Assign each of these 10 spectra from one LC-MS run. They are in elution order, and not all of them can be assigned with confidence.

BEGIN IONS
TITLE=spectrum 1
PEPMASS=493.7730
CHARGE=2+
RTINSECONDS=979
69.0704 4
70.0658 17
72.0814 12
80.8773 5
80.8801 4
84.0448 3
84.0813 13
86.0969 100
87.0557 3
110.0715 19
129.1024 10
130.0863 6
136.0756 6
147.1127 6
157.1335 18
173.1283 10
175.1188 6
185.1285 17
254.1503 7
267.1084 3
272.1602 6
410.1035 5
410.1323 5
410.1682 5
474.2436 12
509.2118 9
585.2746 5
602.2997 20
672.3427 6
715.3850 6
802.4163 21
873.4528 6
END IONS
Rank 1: LASIQNQGR (99%)
Modifications: none; Elemental formula: C40H71N15O14; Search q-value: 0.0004; Order taken from the database: N6-G8
Peak labels: immonium L/I (86.0969), y7 (802.4163), y5 (602.2997), a2 (157.1335), b2 (185.1285), y4 (474.2436), b3-H2O (254.1503), y8 (873.4528), y6 (715.3850), y1 (175.1188), b3 (272.1602), y5-NH3 (585.2746), immonium Q-NH3 (84.0448), immonium N (87.0557)

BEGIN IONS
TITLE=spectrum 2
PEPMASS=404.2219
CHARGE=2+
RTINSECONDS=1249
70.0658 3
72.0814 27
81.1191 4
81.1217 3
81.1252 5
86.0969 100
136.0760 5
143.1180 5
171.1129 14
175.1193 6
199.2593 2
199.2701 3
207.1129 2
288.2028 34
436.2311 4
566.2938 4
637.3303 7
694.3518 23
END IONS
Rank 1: LGAYDLR (99%)
Modifications: none; Elemental formula: C36H58N10O11; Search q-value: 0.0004; Order taken from the database: Y4-D5
Peak labels: immonium L/I (86.0969), y2 (288.2028), y6 (694.3518), b2 (171.1129), y5 (637.3303), y1 (175.1193), a2 (143.1180), immonium Y (136.0760), y4 (566.2938)

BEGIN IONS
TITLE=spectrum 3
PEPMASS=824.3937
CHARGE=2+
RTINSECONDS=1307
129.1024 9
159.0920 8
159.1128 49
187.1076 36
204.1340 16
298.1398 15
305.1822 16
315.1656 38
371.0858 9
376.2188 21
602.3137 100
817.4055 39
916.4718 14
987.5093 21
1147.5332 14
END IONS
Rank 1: unassigned

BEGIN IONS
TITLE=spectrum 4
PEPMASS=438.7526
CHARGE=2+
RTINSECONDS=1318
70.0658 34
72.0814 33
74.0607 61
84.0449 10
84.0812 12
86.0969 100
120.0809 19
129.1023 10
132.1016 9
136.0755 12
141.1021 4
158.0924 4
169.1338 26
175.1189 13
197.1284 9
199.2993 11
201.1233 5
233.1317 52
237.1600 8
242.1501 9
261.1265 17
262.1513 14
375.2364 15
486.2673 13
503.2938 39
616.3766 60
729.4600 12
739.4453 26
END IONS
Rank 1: M[Oxidation]LLQLSR (99%)
Modifications: oxidation on M1; Elemental formula: C37H69N11O11S; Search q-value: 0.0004; Order taken from the database: none
Peak labels: immonium L/I (86.0969), y5 (616.3766), a2 (233.1317), y4 (503.2938), b2 (261.1265), y3 (375.2364), y2 (262.1513), y4-NH3 (486.2673), y1 (175.1189), y6 (729.4600), immonium Q-NH3 (84.0449), b2-CH4SO (197.1284), LQ internal (242.1501), LS internal (201.1233), y1-NH3 (158.0924)

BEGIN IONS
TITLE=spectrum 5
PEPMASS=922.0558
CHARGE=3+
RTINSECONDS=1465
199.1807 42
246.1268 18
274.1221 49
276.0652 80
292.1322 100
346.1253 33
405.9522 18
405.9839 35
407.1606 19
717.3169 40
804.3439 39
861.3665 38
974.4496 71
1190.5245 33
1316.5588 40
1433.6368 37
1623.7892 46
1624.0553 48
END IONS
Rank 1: KC[Carbamidomethyl]NQWSGLSEGSVTC[Carbamidomethyl]SSASTTEDC[Carbamidomethyl]I (90%)
Modifications: carbamidomethylation on C2, carbamidomethylation on C15 and carbamidomethylation on C24; Elemental formula: C109H174N32O46S3; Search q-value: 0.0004; Order taken from the database: K1-W5, S9-E10, G11-V13, T14-E22, C24-I25
Peak labels: y2 (292.1322), DC[Carbamidomethyl] internal (276.0652), b8 (974.4496), y2-H2O (274.1221), b5 (717.3169), b12-H2O (1316.5588), b6 (804.3439), b7 (861.3665), b13 (1433.6368), TED internal (346.1253), b10 (1190.5245), y3 (407.1606)

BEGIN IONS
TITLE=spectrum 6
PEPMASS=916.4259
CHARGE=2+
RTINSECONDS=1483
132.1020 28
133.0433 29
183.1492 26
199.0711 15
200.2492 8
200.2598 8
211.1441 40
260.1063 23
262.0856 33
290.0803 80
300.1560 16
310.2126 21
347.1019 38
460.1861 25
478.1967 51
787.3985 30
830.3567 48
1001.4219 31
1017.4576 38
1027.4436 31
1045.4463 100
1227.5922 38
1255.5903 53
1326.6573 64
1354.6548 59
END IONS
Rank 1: RGGIC[Carbamidomethyl]NGDGGTPLVC[Carbamidomethyl]EGL (90%)
Modifications: carbamidomethylation on C5 and carbamidomethylation on C15; Elemental formula: C73H122N24O27S2; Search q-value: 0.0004; Order taken from the database: R1-D8, G9-T11, P12-L13, C15-G17
Peak labels: b11 (1045.4463), C[Carbamidomethyl]E internal (290.0803), a14 (1326.6573), b14 (1354.6548), b13 (1255.5903), y4 (478.1967), b8 (830.3567), PL internal (211.1441), C[Carbamidomethyl]EG internal (347.1019), a11 (1017.4576), a13 (1227.5922), C[Carbamidomethyl]E-CO internal (262.0856), b11-H2O (1027.4436), y7 (787.3985), immonium C(cam) (133.0433), y1 (132.1020), PL-CO internal (183.1492), y4-H2O (460.1861), VC[Carbamidomethyl] internal (260.1063), PLV internal (310.2126), y3-H2O (300.1560)

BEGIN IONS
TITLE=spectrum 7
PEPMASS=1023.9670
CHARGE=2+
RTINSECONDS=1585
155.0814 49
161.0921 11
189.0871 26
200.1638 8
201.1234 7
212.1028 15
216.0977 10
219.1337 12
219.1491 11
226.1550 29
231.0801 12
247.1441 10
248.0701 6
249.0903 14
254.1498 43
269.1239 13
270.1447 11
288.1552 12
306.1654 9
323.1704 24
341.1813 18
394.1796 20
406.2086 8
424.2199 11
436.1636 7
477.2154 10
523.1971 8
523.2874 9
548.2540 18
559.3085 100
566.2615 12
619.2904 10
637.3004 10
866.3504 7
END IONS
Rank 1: FVM[Oxidation]TAASC[Carbamidomethyl]FQSQNPGVSTV (90%)
Modifications: oxidation on M3 and carbamidomethylation on C8; Elemental formula: C87H135N23O30S2; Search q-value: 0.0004; Order taken from the database: F1-V2, T4-A5, S7-N13, P14-V16, T18-V19
Peak labels: y6 (559.3085), PG internal (155.0814), PGV internal (254.1498), ST internal (189.0871), b3 (394.1796), PGVS internal (341.1813), b5-H2O (548.2540), NP internal (212.1028), M[Oxidation]T internal (249.0903), NPG internal (269.1239), b5 (566.2615), y3-H2O (288.1552), y2 (219.1337), M[Oxidation]T-H2O internal (231.0801), ST-CO internal (161.0921), a2 (219.1491), b6 (637.3004), QS internal (216.0977), b6-H2O (619.2904), b4-H2O (477.2154), b2 (247.1441), y3 (306.1654), SC[Carbamidomethyl]FQ internal (523.1971), y2-H2O (201.1234), b8-H2O (866.3504), C[Carbamidomethyl]FQ internal (436.1636), SC[Carbamidomethyl] internal (248.0701)

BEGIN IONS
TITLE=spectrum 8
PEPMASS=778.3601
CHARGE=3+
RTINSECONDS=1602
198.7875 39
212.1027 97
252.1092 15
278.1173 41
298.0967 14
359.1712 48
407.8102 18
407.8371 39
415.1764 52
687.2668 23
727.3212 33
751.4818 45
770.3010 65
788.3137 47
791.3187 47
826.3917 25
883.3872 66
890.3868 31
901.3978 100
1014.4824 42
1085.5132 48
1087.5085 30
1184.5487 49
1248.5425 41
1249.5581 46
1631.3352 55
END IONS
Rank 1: GGHFC[Carbamidomethyl]GATLIAPNFVM[Oxidation]SAAHC[Carbamidomethyl]V (90%)
Modifications: carbamidomethylation on C5, oxidation on M16 and carbamidomethylation on C21; Elemental formula: C101H153N29O29S3; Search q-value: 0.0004; Order taken from the database: G1-H3, F4-A7, P12-F14, M16-A19, C21-V22
Peak labels: b9 (901.3978), PN internal (212.1027), b9-H2O (883.3872), b8-H2O (770.3010), y3 (415.1764), y11-CH4SO (1184.5487), PNF internal (359.1712), b11 (1085.5132), b8 (788.3137), y7 (791.3187), b10 (1014.4824), y2 (278.1173), y11 (1248.5425), y7-CH4SO (727.3212), y8 (890.3868), y8-CH4SO (826.3917), b7 (687.2668), b3 (252.1092), HC[Carbamidomethyl] internal (298.0967)

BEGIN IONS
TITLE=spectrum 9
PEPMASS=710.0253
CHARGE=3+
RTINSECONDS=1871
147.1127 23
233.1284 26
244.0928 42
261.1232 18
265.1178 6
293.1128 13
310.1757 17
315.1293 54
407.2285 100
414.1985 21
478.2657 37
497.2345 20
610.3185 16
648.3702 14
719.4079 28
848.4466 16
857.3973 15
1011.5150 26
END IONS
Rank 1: [Carbamidomethyl]-ADAVTLDGGFIYEAGLAPYK (75%) / anything else (25%)
Peak labels: y3 (407.2285), b3 (315.1293), b2 (244.0928), y4 (478.2657), y7 (719.4079), y9 (1011.5150), PY-CO internal (233.1284), y1 (147.1127), b4 (414.1985), b5-H2O (497.2345), PY internal (261.1232), y2 (310.1757), y8 (848.4466), b6-H2O (610.3185), b9 (857.3973), y6 (648.3702), YE internal (293.1128), YE-CO internal (265.1178)

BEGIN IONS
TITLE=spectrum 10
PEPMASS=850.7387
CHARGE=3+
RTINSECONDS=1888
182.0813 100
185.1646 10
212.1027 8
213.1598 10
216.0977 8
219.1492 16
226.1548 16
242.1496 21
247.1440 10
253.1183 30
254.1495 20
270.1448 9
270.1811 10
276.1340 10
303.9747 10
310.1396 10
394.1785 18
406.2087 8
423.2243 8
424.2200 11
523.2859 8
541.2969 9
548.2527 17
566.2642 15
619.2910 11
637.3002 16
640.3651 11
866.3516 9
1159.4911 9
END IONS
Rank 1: FVM[Oxidation]TAASC[Carbamidomethyl]FQSQNPGVSTVVLGAY (90%)
Modifications: oxidation on M3 and carbamidomethylation on C8; Elemental formula: C112H172N28O36S2; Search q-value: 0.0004; Order taken from the database: F1-V2, T4-A5, S7-Q10, S11-V20
Peak labels: y1 (182.0813), y2 (253.1183), LGA internal (242.1496), PGV internal (254.1495), b3 (394.1785), b5-H2O (548.2527), b6 (637.3002), a2 (219.1492), b5 (566.2642), b6-H2O (619.2910), VLG internal (270.1811), VL internal (213.1598), y3 (310.1396), FQ internal (276.1340), VL-CO internal (185.1646), b2 (247.1440), b8-H2O (866.3516), b10 (1159.4911), PGVSTV internal (541.2969), y4 (423.2243), NP internal (212.1027), QS internal (216.0977)

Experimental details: Material from Homo sapiens was analysed. Sample conditions: material: neutrophil extracellular trap proteins (nuclease-released); treatment: PMA (phorbol 12-myristate 13-acetate); dose: 50 nM; time: 4 h stimulation; medium: RPMI 1640 with 2% human AB serum. The protease used was trypsin. MS used: Q Exactive.